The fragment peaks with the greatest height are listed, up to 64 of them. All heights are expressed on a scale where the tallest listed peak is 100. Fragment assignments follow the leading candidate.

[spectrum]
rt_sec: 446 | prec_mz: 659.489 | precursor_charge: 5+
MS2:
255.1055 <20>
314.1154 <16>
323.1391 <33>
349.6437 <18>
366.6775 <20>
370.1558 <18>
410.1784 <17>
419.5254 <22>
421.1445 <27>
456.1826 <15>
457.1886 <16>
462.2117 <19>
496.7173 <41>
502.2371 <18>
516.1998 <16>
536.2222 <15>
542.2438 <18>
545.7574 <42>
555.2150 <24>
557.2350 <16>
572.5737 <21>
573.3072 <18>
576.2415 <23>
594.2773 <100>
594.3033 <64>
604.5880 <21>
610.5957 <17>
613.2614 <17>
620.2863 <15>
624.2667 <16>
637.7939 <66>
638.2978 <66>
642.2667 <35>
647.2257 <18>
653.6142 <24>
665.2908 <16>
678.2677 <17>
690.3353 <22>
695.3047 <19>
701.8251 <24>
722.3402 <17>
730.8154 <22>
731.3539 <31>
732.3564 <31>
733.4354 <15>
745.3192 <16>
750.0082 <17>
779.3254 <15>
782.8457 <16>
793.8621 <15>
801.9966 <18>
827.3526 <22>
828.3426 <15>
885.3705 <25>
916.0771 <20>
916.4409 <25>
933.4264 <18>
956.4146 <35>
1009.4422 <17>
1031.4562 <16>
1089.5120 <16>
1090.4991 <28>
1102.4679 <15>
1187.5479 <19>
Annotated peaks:
- y(6), 594.3033
- y(7), 731.3539
- y(9), 916.4409
- y(10)²⁺, 502.2371
- y(11), 1090.4991
- y(11)²⁺, 545.7574
- y(12), 1187.5479
- y(12)²⁺, 594.2773
- y(13)²⁺, 637.7939
- y(15)²⁺, 730.8154
- b(3), 323.1391
- b(4), 410.1784
- b(8)²⁺, 349.6437
- b(10)²⁺, 457.1886
- b(15)²⁺, 695.3047
- b(24)²⁺, 1102.4679
- b(6)-H2O, 536.2222
- b(11)-H2O²⁺, 496.7173
- y(13)²⁺ iso1, 638.2978
Proposed peptides:
1) GQHSSGSGQSPGHGQRGSGSGQ(deam)SPSSGQHGTGFGR [0.30]
2) GQHSSGSGQSPGHGQRGSGSGQSPSSGQHGTGFGR with an M+1 precursor [0.25]
3) GQHSSGSGQSPGHGQ(deam)RGSGSGQSPSSGQHGTGFGR [0.20]
4) GQHSSGSGQ(deam)SPGHGQRGSGSGQSPSSGQHGTGFGR [0.10]
Organism: Homo sapiens

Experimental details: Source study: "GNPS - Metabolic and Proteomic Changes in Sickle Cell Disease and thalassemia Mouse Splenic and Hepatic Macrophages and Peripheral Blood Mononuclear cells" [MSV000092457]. Biological source: Mus musculus. The sample: material: spleen macrophages; health: beta-thalassemia; genotype: Hbbth3/+ (heterozygous beta1/beta2 globin deletion). Digested with trypsin. These spectra were measured on timsTOF Pro 2.